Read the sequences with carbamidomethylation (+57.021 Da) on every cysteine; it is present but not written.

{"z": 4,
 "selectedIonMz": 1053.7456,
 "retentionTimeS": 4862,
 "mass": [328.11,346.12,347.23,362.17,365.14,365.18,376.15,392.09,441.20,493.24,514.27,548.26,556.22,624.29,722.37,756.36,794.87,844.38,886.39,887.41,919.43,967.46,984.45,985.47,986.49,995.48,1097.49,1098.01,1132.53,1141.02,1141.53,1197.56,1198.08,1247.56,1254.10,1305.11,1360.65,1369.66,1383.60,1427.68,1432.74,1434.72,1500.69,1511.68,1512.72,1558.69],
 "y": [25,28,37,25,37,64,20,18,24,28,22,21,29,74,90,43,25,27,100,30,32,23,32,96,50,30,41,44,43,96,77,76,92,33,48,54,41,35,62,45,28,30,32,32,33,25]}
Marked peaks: 346.12 is DET internal, 347.23 is y3, 362.17 is VFD internal, 376.15 is PYD internal, 493.24 is b10^2, 514.27 is b6, 624.29 is b12^2, 722.37 is y6, 756.36 is y14^2, 844.38 is b16-18^2, 886.39 is b9, 919.43 is y16^2, 967.46 is b26^3, 985.47 is b10, 995.48 is y9, 1097.49 is y19^2, 1132.53 is b11, 1141.02 is y20^2, 1197.56 is y21^2, 1247.56 is b12, 1254.10 is y22^2, 1360.65 is b13, 1383.60 is y13, 1511.68 is y14
Leading candidate: VGGDGKDAWVFDIDETLLSNIEYYKAN[Ammonia-loss]GYGSEPYDSIK
ID confidence: unlikely, 35%
Also possible: -

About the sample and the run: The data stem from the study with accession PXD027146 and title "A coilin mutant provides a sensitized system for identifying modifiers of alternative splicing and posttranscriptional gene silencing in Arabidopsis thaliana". Origin (species): Arabidopsis thaliana. Sample conditions: strain: Col-0; material: seedlings; time: 2 weeks old. Cleaved with trypsin. Peptides were fragmented with HCD and the spectra were recorded on Q Exactive.